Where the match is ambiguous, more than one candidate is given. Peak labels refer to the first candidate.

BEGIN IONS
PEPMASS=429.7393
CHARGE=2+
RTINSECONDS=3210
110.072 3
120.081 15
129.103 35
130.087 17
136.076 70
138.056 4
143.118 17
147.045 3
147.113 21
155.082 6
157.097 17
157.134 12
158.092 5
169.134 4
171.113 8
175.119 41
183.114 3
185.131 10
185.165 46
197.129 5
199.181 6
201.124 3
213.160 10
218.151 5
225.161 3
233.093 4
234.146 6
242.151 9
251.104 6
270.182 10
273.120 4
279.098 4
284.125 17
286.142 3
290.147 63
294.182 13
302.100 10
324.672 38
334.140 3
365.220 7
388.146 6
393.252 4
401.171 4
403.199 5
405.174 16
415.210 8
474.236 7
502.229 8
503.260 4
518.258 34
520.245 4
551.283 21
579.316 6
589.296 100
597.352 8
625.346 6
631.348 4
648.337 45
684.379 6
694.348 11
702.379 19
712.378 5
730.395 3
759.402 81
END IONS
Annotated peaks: 175.119 = y1 +R, 290.147 = y2 +D, 405.174 = y3 +D, 518.258 = y4 +L, 589.296 = y5 +A, 702.379 = y6 +I, 759.402 = y7 +G, 157.097 = b2 +VG, 270.182 = b3 +I, 158.092 = y1-NH3, 273.120 = y2-NH3, 388.146 = y3-NH3, 129.103 = a2, 143.118 = int. GI-CO, 171.113 = int. GI, 242.151 = int. GIA
Sequence: VGIALDDR
Est. probability: 99%
Modifications: none
Molecular formula: C36H63N11O13
Monoisotopic mass: 857.4607 Da
Precursor mass error: +3.9 ppm
Share of listed intensity explained: 48%
Precursor neutral mass: 857.464 Da
Residues whose order the peaks leave open: none

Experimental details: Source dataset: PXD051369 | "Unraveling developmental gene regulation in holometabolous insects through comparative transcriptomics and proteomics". The specimen is from Bombyx mori. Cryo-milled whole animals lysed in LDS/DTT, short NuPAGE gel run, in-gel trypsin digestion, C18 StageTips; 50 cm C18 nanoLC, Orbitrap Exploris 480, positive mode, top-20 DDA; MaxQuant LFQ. Recorded for this sample: material: whole animal; time: pupa, day 3 post-pupation; stage: pupa. Enzymatic digestion was performed using trypsin. Run on Orbitrap Exploris 480, fragmented with HCD.